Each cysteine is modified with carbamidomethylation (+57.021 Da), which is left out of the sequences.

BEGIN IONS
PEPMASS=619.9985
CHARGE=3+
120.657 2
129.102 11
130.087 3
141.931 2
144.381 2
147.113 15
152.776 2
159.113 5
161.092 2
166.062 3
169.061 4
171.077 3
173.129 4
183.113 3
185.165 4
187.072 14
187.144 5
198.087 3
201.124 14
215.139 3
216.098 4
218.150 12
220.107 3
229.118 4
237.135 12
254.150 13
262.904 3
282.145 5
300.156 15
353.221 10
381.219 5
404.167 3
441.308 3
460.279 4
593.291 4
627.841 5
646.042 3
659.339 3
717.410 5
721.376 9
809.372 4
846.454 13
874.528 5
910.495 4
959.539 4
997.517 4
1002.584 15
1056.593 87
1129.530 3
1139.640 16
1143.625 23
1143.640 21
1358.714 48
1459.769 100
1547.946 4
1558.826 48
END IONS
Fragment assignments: [(129.102, "y1-H2O"), (130.087, "y1-NH3"), (147.113, "y1"), (169.061, "b2-H2O"), (187.072, "b2"), (198.087, "internal SQ-H2O"), (201.124, "y2-NH3"), (216.098, "internal SQ"), (218.150, "y2"), (282.145, "b3-H2O"), (300.156, "b3"), (381.219, "b4-H2O"), (460.279, "y4"), (717.410, "y6"), (721.376, "y13-H2O²⁺"), (846.454, "y7"), (959.539, "y8"), (1056.593, "y9"), (1143.625, "y10"), (1358.714, "y12"), (1459.769, "y13"), (1558.826, "y14")]
Proposed peptides: {"EGIVTSQSPIEKEEIAK": "high"}
Precursor mass error: +0.3 ppm
Explained intensity: 71%
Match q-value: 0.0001
From protein: Heat shock protein 75 kDa, mitochondrial (LOC113508241, A0A7E5X1F1)
Measured neutral mass: 1856.974 Da

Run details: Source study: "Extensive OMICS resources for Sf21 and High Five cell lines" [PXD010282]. Organisms in this study: Spodoptera frugiperda and Trichoplusia ni. Sample conditions: strain: High Five; material: cells; extract: tryptic peptides, high pH reversed-phase prefractionated; method: MaxQuant Andromeda peak list, HCD FTMS. Cleavage enzyme: trypsin. Fragments with a clear isotope pattern were recalculated as singly charged ions.